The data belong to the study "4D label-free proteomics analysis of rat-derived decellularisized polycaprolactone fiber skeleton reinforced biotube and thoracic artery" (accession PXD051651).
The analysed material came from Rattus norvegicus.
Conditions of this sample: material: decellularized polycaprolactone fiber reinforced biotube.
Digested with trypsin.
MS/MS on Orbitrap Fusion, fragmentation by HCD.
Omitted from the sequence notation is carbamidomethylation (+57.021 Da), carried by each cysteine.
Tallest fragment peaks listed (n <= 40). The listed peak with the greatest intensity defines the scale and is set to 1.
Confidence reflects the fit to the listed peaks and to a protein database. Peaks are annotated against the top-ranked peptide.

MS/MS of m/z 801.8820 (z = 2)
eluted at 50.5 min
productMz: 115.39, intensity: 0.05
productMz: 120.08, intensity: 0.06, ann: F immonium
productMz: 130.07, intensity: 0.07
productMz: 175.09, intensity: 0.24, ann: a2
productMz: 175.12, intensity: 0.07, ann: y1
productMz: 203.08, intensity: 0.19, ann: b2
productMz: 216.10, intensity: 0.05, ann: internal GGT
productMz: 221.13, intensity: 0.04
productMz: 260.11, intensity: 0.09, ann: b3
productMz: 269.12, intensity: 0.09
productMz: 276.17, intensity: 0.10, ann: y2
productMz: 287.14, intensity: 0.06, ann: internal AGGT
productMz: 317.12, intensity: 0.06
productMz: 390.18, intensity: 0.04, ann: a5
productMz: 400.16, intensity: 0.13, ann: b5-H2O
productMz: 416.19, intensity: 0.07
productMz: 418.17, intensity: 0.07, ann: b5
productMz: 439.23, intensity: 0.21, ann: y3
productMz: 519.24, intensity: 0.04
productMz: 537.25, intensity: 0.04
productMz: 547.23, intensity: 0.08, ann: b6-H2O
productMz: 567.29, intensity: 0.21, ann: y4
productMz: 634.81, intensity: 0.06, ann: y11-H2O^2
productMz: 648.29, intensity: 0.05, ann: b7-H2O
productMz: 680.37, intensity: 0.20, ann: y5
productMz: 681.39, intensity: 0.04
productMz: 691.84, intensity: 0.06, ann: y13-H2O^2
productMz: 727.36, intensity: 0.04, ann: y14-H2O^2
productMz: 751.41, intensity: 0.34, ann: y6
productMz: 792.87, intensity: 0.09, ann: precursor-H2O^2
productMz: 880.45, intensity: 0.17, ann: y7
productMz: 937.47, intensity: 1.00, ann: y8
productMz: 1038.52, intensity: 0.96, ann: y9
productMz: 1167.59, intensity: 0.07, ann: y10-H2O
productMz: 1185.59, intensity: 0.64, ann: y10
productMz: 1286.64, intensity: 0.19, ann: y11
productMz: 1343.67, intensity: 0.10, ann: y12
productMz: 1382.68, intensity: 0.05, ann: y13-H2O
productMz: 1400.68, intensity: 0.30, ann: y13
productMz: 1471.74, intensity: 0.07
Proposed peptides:
1) MAGGTFTGEALQYTR (firm, 99%)
Modified residues: none; Molecular formula: C69H107N19O23S; Calculated mass: 1601.7508 Da; Intensity explained: 91%; Backbone bonds with an ion: 13 of 14; Observed mass: 1601.749 Da; Order not fixed by the main ion series: M1-A2